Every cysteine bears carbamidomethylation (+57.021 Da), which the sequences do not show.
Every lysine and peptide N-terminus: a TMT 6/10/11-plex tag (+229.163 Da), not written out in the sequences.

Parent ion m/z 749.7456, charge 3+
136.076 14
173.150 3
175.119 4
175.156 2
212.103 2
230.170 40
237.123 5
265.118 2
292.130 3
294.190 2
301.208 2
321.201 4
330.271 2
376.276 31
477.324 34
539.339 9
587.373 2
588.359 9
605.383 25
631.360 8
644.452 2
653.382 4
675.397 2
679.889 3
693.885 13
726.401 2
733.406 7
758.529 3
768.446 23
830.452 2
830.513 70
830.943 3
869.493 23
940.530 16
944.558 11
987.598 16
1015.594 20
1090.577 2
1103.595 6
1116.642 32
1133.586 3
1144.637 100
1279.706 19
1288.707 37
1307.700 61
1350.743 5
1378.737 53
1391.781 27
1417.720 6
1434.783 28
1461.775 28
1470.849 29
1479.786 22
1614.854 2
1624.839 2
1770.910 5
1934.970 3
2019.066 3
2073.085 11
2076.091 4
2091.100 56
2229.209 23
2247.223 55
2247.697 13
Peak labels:
- 1144.64: b8
- 830.51: b4
- 1307.70: b9
- 2247.22: precursor
- 1378.74: b10
- 230.17: intact tag
- 477.32: y2
- 1116.64: a8
- 376.28: y1
- 1461.78: b11-H2O
- 605.38: y3
- 869.49: y5
- 768.45: y4
- 1479.79: b11
- 1015.59: b7
- 1279.71: a9
- 940.53: y6
- 987.60: a7
- 136.08: imm Y
- 944.56: b6
- 588.36: y3-NH3
- 1417.72: y11
- 1103.60: y7
- 1350.74: a10
- 1770.91: b13
- 237.12: int TY-CO
- 292.13: int YQ
- 294.19: y3-H2O(2+)
- 1624.84: b12-H2O
- 587.37: y3-H2O
- 265.12: int TY
- 644.45: b2
Putative peptide: GKADGGAEYATYQTK, probability 99%
Formula: C91[13C]12H162N21[15N]3O31; Calculated monoisotopic mass: 2246.2151 Da; Matched intensity: 70%; Bond coverage: 11 of 14; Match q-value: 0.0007; Order taken from the database: G1-K2, A3-D4

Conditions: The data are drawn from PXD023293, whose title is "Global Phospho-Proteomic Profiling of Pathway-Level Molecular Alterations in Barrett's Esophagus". This sample is of Homo sapiens origin. Experimental condition: material: esophageal biopsy; multiplexed: Barrett's esophagus, paired adjacent normal and non-Barrett's control biopsies. Cleaved with trypsin. Spectrometer: Q Exactive HF-X. The peak lists were processed by MaxQuant, which moves fragments of known charge to their 1+ m/z.